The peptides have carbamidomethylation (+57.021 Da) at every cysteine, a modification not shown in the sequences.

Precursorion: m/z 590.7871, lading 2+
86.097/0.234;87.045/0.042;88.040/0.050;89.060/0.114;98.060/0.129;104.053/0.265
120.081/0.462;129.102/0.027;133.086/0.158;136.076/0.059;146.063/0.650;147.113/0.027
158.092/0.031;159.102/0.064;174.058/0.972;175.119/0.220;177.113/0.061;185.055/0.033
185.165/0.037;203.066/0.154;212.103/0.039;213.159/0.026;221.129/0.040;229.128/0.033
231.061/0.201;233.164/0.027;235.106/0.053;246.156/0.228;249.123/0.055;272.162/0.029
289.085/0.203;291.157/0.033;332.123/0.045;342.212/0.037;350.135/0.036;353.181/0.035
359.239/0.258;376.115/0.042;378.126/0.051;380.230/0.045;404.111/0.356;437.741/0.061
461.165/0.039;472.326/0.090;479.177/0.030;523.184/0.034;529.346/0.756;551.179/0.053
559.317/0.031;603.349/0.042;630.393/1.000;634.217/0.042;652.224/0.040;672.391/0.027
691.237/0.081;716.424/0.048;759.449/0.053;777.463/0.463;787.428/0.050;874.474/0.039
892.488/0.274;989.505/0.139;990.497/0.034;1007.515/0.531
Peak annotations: y1 (175.119), y2 (246.156), y3 (359.239), y4 (472.326), y5 (529.346), y6 (630.393), y7 (777.463), y8 (892.488), y9 (1007.515), b1 (174.058), b2 (289.085), b3 (404.111), b4 (551.179), b5 (652.224), y1-17 (158.092), y2-17 (229.128), y3-17 (342.212), y7-18 (759.449), y7-18^2 (380.230), y8-18 (874.474), y8-18^2 (437.741), y9-18 (989.505), y9-17 (990.497), b5-18 (634.217), b6-18 (691.237), a1 (146.063), a3 (376.115), a4 (523.184), internal DD-28 (203.066), internal FT-28 (221.129), internal DD (231.061), internal FT (249.123), internal TGL (272.162), internal DDFT (479.177), Imm-L/I (86.097), Imm-D (88.040), Imm-M (104.053), Imm-F (120.081)
Possible peptides:
1. (ac)-MDDFTGLLAR 99%
Modifications: acetylation on the N-terminus; Elemental formula: C51H81N13O17S; Calculated monoisotopic mass: 1179.5594 Da; Mass error: +0.2 ppm; Matched intensity: 86%; Cleavages seen: 9 of 9; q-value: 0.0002; Observed mass: 1179.560 Da; Order taken from the database: none

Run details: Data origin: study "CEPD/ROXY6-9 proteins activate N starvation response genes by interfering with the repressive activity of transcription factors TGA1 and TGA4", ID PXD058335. Taxonomy: Arabidopsis thaliana. The sample: strain: Col-0; material: root; treatment: biotin 150 µM, 1 h; extract: streptavidin pull-down of biotinylated proteins. Peptides were produced with trypsin as the protease. Spectra from Q Exactive HF. Fragment peaks have been charge-reduced to 1+ wherever their charge could be determined.